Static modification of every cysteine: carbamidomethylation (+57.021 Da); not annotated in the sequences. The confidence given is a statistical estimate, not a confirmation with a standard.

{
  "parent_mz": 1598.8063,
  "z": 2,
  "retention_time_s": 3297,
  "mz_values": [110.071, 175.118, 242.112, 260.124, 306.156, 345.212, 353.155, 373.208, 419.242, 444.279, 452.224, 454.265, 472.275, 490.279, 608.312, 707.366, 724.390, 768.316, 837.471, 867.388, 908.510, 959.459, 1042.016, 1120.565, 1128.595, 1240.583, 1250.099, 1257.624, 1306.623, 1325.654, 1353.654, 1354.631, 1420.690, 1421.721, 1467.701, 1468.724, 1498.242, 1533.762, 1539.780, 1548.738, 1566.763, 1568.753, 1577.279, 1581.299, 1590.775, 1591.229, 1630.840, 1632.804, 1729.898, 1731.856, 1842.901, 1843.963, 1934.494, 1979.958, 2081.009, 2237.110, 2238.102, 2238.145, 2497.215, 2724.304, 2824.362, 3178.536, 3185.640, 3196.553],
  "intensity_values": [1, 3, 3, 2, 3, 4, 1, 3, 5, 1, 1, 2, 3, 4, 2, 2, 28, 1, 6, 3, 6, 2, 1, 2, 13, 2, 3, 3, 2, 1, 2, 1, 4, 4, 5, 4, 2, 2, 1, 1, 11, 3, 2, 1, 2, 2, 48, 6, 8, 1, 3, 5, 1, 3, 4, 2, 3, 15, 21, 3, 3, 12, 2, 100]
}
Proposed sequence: TTGIVLDSGDGVTHNVPIYEGYALPHAIMR
Match probability: 99%
Alternatives: n/a
Mods: none | Explained intensity: 56% | Bonds covered: 20 of 29 | Neutral mass: 3195.598 Da | Residues whose order the peaks leave open: T1-G3, S8-D10, G11-H14, G21-Y22, P25-H26
What each peak is:
| m/z | ion |
|---|---|
| 110.07 | Imm-H |
| 175.12 | y1 |
| 242.11 | b3-H2O |
| 260.12 | b3 |
| 306.16 | y2 |
| 345.21 | a4 |
| 353.16 | internal-THN |
| 373.21 | b4 |
| 419.24 | y3 |
| 444.28 | a5 |
| 452.22 | internal-VTHN |
| 454.27 | b5-H2O |
| 472.28 | b5 |
| 490.28 | y4 |
| 707.37 | y6-NH3 |
| 724.39 | y6 |
| 837.47 | y7 |
| 908.51 | y8 |
| 959.46 | b10 |
| 1128.60 | y10 |
| 1240.58 | y23-NH3²⁺ |
| 1257.62 | y11 |
| 1306.62 | y24²⁺ |
| 1353.65 | b14 |
| 1420.69 | y12 |
| 1467.70 | b15 |
| 1533.76 | y13 |
| 1539.78 | y29-NH3²⁺ |
| 1548.74 | b16-H2O |
| 1566.76 | b16 |
| 1630.84 | y14 |
| 1729.90 | y15 |
| 1843.96 | y16 |
| 2238.15 | y20 |
| 2497.22 | y23 |
| 2824.36 | y26 |

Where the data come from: The biological source of the sample is Mus musculus. Experimental condition: material: heart. Peptides were produced with trypsin as the protease. For these measurements the instrument was Q Exactive.